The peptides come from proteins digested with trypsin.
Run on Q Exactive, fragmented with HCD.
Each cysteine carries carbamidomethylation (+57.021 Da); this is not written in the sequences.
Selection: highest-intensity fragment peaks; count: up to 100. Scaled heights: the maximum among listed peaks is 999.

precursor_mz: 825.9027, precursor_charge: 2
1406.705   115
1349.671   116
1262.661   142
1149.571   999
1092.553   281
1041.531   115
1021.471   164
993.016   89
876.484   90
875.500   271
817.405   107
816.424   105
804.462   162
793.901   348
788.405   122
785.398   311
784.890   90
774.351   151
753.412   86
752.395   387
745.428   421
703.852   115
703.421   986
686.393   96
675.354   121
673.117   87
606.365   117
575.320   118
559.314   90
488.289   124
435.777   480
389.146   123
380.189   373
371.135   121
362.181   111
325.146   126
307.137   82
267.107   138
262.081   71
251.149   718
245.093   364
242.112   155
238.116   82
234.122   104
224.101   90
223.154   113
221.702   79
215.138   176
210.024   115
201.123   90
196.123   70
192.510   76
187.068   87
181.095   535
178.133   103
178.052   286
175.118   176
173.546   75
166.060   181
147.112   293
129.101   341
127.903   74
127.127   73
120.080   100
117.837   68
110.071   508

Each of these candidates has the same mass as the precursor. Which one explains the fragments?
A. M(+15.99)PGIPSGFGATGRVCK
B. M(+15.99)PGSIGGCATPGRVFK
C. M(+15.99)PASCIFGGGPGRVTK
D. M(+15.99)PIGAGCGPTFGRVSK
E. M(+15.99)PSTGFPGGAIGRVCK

M(+15.99)PGSIGGCATPGRVFK, candidate B.

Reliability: almost certain
Marked peaks: {"120.080": "Imm-F", "129.101": "y1-H2O", "147.112": "y1", "181.095": "b2-CH4SO", "224.101": "internal-PGS-H2O", "238.116": "b3-CH4SO", "242.112": "internal-PGS", "245.093": "b2", "325.146": "b4-CH4SO", "371.135": "b4-H2O", "389.146": "b4", "606.365": "y5", "675.354": "y13^2", "686.393": "y6-NH3", "703.421": "y6", "703.852": "y14^2", "752.395": "y15^2", "793.901": "prec-CH4SO^2", "804.462": "y7", "817.405": "prec-NH3^2", "875.500": "y8", "1092.553": "y10", "1149.571": "y11", "1262.661": "y12", "1349.671": "y13", "1406.705": "y14"}